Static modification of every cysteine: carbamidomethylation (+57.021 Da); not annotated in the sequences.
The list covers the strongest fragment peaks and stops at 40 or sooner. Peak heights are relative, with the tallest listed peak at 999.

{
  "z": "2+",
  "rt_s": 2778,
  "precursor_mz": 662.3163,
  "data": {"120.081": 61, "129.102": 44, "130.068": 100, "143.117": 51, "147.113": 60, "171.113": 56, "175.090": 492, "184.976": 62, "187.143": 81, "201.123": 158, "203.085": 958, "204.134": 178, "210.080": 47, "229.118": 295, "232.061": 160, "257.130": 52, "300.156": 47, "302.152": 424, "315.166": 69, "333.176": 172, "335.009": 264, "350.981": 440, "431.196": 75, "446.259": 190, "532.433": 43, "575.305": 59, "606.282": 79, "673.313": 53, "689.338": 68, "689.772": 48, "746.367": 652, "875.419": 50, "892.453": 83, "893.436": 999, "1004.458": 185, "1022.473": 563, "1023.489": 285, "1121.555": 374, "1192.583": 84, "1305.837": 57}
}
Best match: MAVEFGNQ[Deamidated]LEGK (80%); or MAVEFGN[Deamidated]QLEGK (20%)
Protein: Zinc finger protein 212 (ZNF212, Q9UDV6); Location: 82-93; Protein's organism: Homo sapiens; Precursor neutral mass: 1322.618 Da
Peak annotations for the leading candidate: 120.081: immonium F; 129.102: y1-18; 143.117: int AV-28; 147.113: y1; 171.113: int AV; 175.090: a2; 201.123: int VE-28; 203.085: b2; 204.134: y2; 229.118: int VE; 300.156: int AVE; 302.152: b3; 315.166: y3-18; 333.176: y3; 431.196: b4; 446.259: y4; 575.305: y5; 689.338: y6; 746.367: y7; 875.419: y8-18; 893.436: y8; 1004.458: y9-18; 1022.473: y9; 1121.555: y10; 1192.583: y11

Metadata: The material is from Homo sapiens. Proteolysis: trypsin. The fragmentation method was HCD.